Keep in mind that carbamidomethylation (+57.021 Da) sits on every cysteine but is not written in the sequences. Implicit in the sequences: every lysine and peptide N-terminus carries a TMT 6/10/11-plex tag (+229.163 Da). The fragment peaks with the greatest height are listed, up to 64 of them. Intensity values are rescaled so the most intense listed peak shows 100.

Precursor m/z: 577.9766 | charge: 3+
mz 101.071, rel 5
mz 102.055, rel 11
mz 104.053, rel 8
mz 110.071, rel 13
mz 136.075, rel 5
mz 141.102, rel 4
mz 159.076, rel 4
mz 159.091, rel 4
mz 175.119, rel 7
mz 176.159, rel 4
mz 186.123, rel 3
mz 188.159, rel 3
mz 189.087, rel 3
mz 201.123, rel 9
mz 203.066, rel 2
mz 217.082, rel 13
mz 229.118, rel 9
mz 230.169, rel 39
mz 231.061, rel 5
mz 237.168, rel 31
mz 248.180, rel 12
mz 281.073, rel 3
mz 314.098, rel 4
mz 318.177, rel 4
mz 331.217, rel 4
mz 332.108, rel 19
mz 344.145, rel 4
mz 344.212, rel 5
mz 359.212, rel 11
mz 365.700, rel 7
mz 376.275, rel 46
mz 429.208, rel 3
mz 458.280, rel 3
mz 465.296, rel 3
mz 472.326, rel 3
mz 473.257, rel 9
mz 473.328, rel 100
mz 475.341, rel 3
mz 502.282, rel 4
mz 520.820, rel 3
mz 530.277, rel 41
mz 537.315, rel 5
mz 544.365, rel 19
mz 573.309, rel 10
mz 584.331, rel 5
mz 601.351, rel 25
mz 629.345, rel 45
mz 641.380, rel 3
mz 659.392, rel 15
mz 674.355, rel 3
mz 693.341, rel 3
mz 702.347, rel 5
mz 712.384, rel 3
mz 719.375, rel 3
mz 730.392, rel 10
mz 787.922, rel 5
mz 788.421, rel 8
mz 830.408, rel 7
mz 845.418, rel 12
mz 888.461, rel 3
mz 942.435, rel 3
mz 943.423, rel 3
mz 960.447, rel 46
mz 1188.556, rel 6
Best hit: ENGVTDDLDAPK - 99%
Calculated monoisotopic mass: 1730.9092 Da | Error: -0.7 ppm | Organism: Homo sapiens | Stretches of unproven order: none
Assignments: 102.055 imm E | 189.087 internal-TD-28 | 201.123 internal-VT | 203.066 internal-DD-28 | 217.082 internal-TD | 229.118 internal-DL | 230.169 intact tag | 231.061 internal-DD | 237.168 y2^2 | 314.098 internal-TDD-18 | 331.217 a1 | 332.108 internal-TDD | 344.145 internal-DDL | 359.212 b1 | 376.275 y1 | 473.257 b2 | 473.328 y2 | 502.282 a3 | 530.277 b3 | 544.365 y3 | 601.351 a4 | 629.345 b4 | 641.380 y4-18 | 659.392 y4 | 712.384 b5-18 | 730.392 b5 | 845.418 b6 | 942.435 b7-18 | 943.423 b7-17 | 960.447 b7 | 1188.556 b9

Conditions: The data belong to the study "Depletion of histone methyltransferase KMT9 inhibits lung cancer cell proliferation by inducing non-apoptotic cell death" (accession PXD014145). The sample analysed here came from Homo sapiens. The digestion used trypsin. Fragmentation: HCD; instrument: Q Exactive.